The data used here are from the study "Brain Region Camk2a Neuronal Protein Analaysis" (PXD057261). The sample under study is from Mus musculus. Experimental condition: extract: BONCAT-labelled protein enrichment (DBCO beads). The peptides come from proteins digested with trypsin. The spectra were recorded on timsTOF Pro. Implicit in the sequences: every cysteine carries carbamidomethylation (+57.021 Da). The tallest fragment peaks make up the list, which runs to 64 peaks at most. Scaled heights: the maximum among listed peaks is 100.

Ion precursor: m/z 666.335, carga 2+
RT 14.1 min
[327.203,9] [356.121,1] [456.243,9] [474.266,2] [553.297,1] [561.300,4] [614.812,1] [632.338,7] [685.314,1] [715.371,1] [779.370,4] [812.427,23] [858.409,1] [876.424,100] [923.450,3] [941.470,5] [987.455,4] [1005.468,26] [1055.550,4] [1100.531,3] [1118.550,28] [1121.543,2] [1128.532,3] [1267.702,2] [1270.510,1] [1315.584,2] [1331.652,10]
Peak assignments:
b3 327.203
b4 456.243
y4 474.266
b5 553.297
y5 561.300
y6 632.338
y7-CH4SO 715.371
y7 779.370
y8-CH4SO 812.427
b8 858.409
y8 876.424
b9-CH4SO 923.450
y9-CH4SO 941.470
b9 987.455
y9 1005.468
y10-H2O 1100.531
y10 1118.550
Sequences that fit:
* NVIEPM[Oxidation]ASEGLR | 99%
Molecular formula: C55H94N16O20S; Bonds covered: 8 of 11; Species: Mus musculus; Order not shown by the fragments: N1-V2, G10-R12